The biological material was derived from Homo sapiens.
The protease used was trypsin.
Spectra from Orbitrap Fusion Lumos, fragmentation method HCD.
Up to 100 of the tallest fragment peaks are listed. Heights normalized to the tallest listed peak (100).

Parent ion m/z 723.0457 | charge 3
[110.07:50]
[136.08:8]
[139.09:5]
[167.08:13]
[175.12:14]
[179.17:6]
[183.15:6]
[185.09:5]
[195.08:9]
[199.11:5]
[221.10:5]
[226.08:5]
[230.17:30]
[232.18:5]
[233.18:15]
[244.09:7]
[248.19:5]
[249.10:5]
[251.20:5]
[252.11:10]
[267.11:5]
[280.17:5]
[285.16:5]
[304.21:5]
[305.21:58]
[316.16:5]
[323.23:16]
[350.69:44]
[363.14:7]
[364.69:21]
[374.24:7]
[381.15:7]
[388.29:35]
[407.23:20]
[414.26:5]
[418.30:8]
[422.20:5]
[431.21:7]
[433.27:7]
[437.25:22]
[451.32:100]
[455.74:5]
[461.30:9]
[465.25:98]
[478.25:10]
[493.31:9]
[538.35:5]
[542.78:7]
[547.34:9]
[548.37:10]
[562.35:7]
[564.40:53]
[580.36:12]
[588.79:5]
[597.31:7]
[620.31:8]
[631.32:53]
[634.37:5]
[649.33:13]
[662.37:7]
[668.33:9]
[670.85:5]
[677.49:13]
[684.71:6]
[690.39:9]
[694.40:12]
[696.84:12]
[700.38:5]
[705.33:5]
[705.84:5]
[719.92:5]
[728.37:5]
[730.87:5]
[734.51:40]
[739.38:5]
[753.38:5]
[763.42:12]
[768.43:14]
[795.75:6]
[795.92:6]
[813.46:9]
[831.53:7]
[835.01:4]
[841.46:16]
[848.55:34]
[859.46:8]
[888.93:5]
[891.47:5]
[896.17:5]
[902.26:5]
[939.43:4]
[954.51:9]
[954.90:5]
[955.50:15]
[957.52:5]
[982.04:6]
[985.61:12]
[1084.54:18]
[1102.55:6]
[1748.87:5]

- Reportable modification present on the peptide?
  Yes. Modification list: a TMTpro tag on the N-terminus, carbamidomethylation on C1, phosphorylation on S3 and a TMTpro tag on K13.

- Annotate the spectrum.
  451.32  y1
465.25  b1
305.21  cleaved tag
631.32  b3-H3PO4
564.40  y2
110.07  Imm-H
734.51  y4
848.55  y5
437.25  a1
1084.54  b7-H3PO4
841.46  b5-H3PO4
955.50  b6-H3PO4
677.49  y3
696.84  b10-H3PO4(2+)
985.61  y6
252.11  internal HN
690.39  precursor-H3PO4(3+)
493.31  y6(2+)
668.33  b9-H3PO4(2+)
244.09  internal NE
363.14  internal NEH-H2O
381.15  internal NEH
831.53  y5-NH3
285.16  internal NGL
705.33  internal PINEHN
226.08  internal NE-H2O
719.92  y10(2+)
249.10  internal EH-H2O
267.11  internal EH
728.37  b4-H3PO4
753.38  b11-H3PO4(2+)
939.43  b5

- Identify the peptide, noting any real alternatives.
  [TMTpro]-C[Carbamidomethyl]PS[Phospho]PINEHNGLIK[TMTpro]
Estimated probability: 99%
Runners-up: nothing close